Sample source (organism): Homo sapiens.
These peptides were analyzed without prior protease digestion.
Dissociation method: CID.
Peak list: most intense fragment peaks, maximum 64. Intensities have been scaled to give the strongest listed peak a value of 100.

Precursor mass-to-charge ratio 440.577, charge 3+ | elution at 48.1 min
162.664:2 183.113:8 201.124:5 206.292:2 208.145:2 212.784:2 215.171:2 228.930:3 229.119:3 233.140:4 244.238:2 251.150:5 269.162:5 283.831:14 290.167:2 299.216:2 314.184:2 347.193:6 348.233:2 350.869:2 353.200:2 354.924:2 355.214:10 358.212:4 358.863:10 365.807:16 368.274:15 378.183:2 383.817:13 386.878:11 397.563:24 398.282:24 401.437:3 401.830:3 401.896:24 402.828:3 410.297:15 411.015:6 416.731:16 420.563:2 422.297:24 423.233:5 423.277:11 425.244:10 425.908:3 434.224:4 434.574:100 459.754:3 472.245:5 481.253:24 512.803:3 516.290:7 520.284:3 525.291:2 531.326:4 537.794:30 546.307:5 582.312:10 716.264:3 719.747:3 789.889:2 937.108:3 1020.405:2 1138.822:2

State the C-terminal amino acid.
Arginine (R)

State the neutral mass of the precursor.
The expression (m/z − 1.00728) × 3 evaluates to 1318.709 Da.

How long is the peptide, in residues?
11 residues in total.

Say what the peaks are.
423.233 → y3
290.167 → y4++
347.193 → y6++
425.244 → y7++
546.307 → y9++
397.563 → y10+++
229.119 → b2
416.731 → y7-NH3++
481.253 → y8-NH3++
537.794 → y9-NH3++
201.124 → a2
434.574 → precursor-H2O+++

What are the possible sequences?
EVLERGGRFTR [0.99]